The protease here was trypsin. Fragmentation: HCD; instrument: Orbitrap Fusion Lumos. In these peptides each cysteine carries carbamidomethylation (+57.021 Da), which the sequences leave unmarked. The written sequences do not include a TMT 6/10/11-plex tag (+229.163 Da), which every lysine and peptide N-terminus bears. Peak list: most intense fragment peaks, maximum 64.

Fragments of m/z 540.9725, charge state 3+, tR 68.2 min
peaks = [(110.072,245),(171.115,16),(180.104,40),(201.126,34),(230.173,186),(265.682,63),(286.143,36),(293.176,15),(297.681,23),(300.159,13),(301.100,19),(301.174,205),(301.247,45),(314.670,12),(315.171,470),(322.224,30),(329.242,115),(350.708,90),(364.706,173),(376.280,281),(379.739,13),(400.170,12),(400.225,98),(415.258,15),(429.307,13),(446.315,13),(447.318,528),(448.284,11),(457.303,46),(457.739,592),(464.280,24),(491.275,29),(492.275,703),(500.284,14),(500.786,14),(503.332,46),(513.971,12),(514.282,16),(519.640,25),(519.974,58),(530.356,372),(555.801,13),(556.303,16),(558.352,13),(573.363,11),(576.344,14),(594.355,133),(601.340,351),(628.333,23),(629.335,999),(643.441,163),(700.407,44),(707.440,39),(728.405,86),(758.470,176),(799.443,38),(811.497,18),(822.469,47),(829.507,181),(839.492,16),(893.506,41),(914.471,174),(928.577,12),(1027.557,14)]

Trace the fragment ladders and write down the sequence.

Precursor at m/z 540.9725 and 3+, hence neutral mass 1619.896 Da.

For the y series, read from the C-terminus and start from water plus a proton (19.018):
y1 376.280: +357.262 = K(+229.16)
y2 447.318: +71.038 = A
y3 594.355: +147.037 = M(+15.99)
y4 707.440: +113.085 = L/I
y5 822.469: +115.029 = D
y6 893.506: +71.037 = A
Delta (MH+ - last y): 727.40 = residues not identified by this step

Reading from the N-terminal end, the b series starts at a proton (1.007):
b1 329.242: +328.235 = V with the terminal +229.16
b2 492.275: +163.033 = M(+31.99)
b3 629.335: +137.060 = H
b4 728.405: +99.070 = V
b5 799.443: +71.038 = A
b6 914.471: +115.028 = D
b7 1027.557: +113.086 = L/I
Step from the last b ion to MH+ less water: 575.34 = residues not identified by this step

The matched peptide is VM(+31.99)HVADLM(+15.99)AK, calculated mass 1619.878 Da. The steps do not tell L from I, so the letters chosen there are not shown by the ladders.

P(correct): 90%
Fragment assignments:
ion	m/z
y(1) +K	376.280
y(2) +A	447.318
y(3) +M(+15.99)	594.355
y(3)++	297.681
y(4) +L	707.440
y(5) +D	822.469
y(6) +A	893.506
b(1) +V	329.242
b(2) +M(+31.99)	492.275
b(3) +H	629.335
b(3)++	315.171
b(4) +V	728.405
b(4)++	364.706
b(5) +A	799.443
b(5)++	400.225
b(6) +D	914.471
b(6)++	457.739
b(7) +L	1027.557
b(7)++	514.282
y(2)-H2O	429.307
y(3)-CH4SO	530.356
y(3)-H2O	576.344
y(3)-CH4SO++	265.682
y(4)-CH4SO	643.441
y(5)-CH4SO	758.470
y(6)-CH4SO	829.507
y(7)-CH4SO	928.577
a(1)	301.247
a(2)	464.280
a(3)	601.340
a(4)	700.407
parent-CH4SO+++	519.640
int VA	171.115
int VAD	286.143
int ADL	300.159
int M(+31.99)H	301.100
int M(+31.99)HV	400.170
immonium H	110.072
cleaved tag	230.173